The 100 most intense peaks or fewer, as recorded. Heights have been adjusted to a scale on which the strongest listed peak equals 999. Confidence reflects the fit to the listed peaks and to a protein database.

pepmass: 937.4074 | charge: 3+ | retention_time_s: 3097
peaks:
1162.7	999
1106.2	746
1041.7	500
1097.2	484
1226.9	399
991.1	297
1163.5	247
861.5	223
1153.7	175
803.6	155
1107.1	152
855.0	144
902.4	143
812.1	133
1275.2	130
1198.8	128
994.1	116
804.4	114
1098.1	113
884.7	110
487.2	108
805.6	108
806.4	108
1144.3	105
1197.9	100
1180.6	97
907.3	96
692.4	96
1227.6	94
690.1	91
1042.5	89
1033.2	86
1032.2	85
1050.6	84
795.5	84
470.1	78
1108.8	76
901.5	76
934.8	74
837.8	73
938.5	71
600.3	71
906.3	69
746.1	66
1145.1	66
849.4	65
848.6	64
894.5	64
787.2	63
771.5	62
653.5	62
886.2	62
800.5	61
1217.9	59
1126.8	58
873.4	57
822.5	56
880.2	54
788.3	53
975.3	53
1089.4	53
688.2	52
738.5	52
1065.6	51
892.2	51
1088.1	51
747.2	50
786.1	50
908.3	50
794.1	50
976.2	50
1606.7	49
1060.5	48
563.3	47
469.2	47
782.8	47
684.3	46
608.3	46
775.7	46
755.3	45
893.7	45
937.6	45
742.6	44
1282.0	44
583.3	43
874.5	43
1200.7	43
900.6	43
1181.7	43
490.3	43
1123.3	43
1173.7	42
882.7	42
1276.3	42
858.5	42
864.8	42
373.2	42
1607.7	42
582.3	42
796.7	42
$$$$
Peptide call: DDQGAIETIPC[Carbamidomethyl]DEADDKHFYIDDK (secure, 99%)
Modified residues: carbamidomethylation on C11; Elemental formula: C119H176N30O47S; Calculated mass: 2809.2025 Da; Precursor error: -0.8 ppm; Neutral mass: 2809.200 Da; Order not fixed by the main ion series: D1-Q3, I9-C11, D12-D15, K17-H18, I21-D22, D23-K24
Annotation:
1162.7 y19^2+
1106.2 y18^2+
1041.7 y17^2+
1097.2 y18-18^2+
1226.9 y21^2+
991.1 y16^2+
1153.7 y19-18^2+
1275.2 b22^2+
487.2 b5
1197.9 y20^2+
1180.6 y9
470.1 b5-17
600.3 b6
653.5 y5
800.5 y6
873.4 b16^2+
1065.6 y8
583.3 b6-17
1200.7 b11
1181.7 y9 isotope
490.3 y4
582.3 b6-18

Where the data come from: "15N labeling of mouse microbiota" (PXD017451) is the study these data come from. Conditions of this sample: organism: Mus musculus gut microbiota; material: stool; treatment: 15N-labelled diet; mixture: labelled sample plus unlabelled day 0 reference. The proteins had been digested by trypsin. Instrument: LTQ Orbitrap Elite; fragmentation: CID. MS2 resolution: low (0.5 m/z tolerance).